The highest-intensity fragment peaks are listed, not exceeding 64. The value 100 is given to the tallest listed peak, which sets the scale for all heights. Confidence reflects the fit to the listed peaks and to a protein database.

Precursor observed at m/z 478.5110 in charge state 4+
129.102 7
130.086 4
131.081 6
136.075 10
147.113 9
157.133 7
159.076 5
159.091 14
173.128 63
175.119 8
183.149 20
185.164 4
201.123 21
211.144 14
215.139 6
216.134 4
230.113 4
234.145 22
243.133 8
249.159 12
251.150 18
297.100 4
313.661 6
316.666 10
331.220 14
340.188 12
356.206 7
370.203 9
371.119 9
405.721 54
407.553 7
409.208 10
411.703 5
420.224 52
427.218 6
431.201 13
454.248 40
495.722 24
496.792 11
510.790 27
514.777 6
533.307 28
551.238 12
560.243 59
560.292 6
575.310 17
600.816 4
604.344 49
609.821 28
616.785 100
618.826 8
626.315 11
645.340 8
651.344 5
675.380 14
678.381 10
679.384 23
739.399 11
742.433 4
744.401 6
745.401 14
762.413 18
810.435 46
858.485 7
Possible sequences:
#1 LHHTHIAPLESAAIWSK 0.99
Elemental formula: C88H135N25O23; Precursor mass error: -0.7 ppm; Bond coverage: 13 of 16; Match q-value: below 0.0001; Observed mass: 1910.015 Da
Explained peaks: 129.102 is y1-H2O | 130.086 is y1-NH3 | 131.081 is internal SA-CO | 147.113 is y1 | 159.076 is internal SA | 159.091 is W immonium | 183.149 is internal PL-CO | 211.144 is internal PL | 215.139 is internal LE-CO | 216.134 is y2-H2O | 230.113 is internal SAA | 234.145 is y2 | 243.133 is internal LE | 251.150 is b2 | 313.661 is b5^2 | 340.188 is internal PLE | 370.203 is b6^2 | 405.721 is b7^2 | 420.224 is y3 | 427.218 is internal PLES | 454.248 is b8^2 | 510.790 is b9^2 | 533.307 is y4 | 575.310 is b10^2 | 604.344 is y5 | 609.821 is b11-H2O^2 | 618.826 is b11^2 | 626.315 is b5 | 645.340 is b12-H2O^2 | 675.380 is y6 | 739.399 is b6 | 744.401 is y7-H2O | 762.413 is y7 | 810.435 is b7

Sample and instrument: Sampled organism(s): Homo sapiens. The protein sample was treated with trypsin for digestion. Spectra were acquired by HCD fragmentation; the instrument was Orbitrap Fusion Lumos.